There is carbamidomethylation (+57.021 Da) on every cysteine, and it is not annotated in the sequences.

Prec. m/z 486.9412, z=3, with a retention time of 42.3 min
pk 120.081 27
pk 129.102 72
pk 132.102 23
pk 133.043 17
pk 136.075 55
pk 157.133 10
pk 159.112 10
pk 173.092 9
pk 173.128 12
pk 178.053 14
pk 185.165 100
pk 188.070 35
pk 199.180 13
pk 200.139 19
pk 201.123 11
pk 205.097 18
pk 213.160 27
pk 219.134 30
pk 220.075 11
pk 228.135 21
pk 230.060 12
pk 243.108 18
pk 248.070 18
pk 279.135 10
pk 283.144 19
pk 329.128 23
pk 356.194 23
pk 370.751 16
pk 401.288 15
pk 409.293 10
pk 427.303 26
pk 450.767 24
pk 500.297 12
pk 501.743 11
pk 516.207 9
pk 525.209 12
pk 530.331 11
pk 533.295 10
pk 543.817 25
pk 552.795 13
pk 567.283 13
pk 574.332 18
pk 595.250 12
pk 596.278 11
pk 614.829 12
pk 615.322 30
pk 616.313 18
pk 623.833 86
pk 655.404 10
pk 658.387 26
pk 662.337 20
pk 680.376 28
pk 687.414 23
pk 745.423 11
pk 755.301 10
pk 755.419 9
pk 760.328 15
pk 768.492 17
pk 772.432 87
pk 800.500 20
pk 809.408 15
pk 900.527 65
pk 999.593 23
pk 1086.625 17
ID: VLCSVKNQERIL
How sure: confident
Modifications: only the fixed ones; Formula: C62H111N19O19S; Monoisotopic mass: 1457.8024 Da; Precursor mass error: -0.5 ppm; Explained intensity: 47%; Backbone bonds with an ion: 10 of 11; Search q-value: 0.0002; Source protein: Thiol S-methyltransferase TMT1A (TMT1A, Q9H8H3); Protein positions: 146-157; Organism: Homo sapiens
Ion assignments:
pk 120.081 27 (none)
pk 129.102 72 (none)
pk 132.102 23 (y1)
pk 133.043 17 (imm(C(cam)))
pk 136.075 55 (none)
pk 157.133 10 (none)
pk 159.112 10 (none)
pk 173.092 9 (none)
pk 173.128 12 (none)
pk 178.053 14 (none)
pk 185.165 100 (a2)
pk 188.070 35 (none)
pk 199.180 13 (none)
pk 200.139 19 (none)
pk 201.123 11 (none)
pk 205.097 18 (none)
pk 213.160 27 (b2)
pk 219.134 30 (none)
pk 220.075 11 (int. CS-CO)
pk 228.135 21 (none)
pk 230.060 12 (int. CS-H2O)
pk 243.108 18 (int. NQ)
pk 248.070 18 (int. CS)
pk 279.135 10 (none)
pk 283.144 19 (none)
pk 329.128 23 (none)
pk 356.194 23 (none)
pk 370.751 16 (none)
pk 401.288 15 (y3)
pk 409.293 10 (none)
pk 427.303 26 (none)
pk 450.767 24 (y7++)
pk 500.297 12 (y8++)
pk 501.743 11 (none)
pk 516.207 9 (none)
pk 525.209 12 (none)
pk 530.331 11 (y4)
pk 533.295 10 (none)
pk 543.817 25 (y9++)
pk 552.795 13 (none)
pk 567.283 13 (none)
pk 574.332 18 (none)
pk 595.250 12 (none)
pk 596.278 11 (none)
pk 614.829 12 (y10-H2O++)
pk 615.322 30 (y10-NH3++)
pk 616.313 18 (none)
pk 623.833 86 (y10++)
pk 655.404 10 (none)
pk 658.387 26 (y5)
pk 662.337 20 (none)
pk 680.376 28 (y11++)
pk 687.414 23 (none)
pk 745.423 11 (none)
pk 755.301 10 (none)
pk 755.419 9 (none)
pk 760.328 15 (none)
pk 768.492 17 (none)
pk 772.432 87 (y6)
pk 800.500 20 (none)
pk 809.408 15 (none)
pk 900.527 65 (y7)
pk 999.593 23 (y8)
pk 1086.625 17 (y9)

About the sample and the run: The sample was sourced from Homo sapiens. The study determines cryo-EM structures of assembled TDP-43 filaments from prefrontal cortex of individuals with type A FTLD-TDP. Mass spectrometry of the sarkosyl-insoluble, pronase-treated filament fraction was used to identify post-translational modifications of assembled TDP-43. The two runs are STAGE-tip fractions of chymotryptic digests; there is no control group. Sarkosyl-insoluble, pronase-treated TDP-43 filaments dissolved in HFIP, reduced, alkylated, chymotrypsin-digested, STAGE-tip fractionated; nanoLC C18 (HSS T3) on Orbitrap Eclipse, DDA HCD MS2. Proteolysis: chymotrypsin. Instrument = Orbitrap Eclipse; fragmentation = HCD.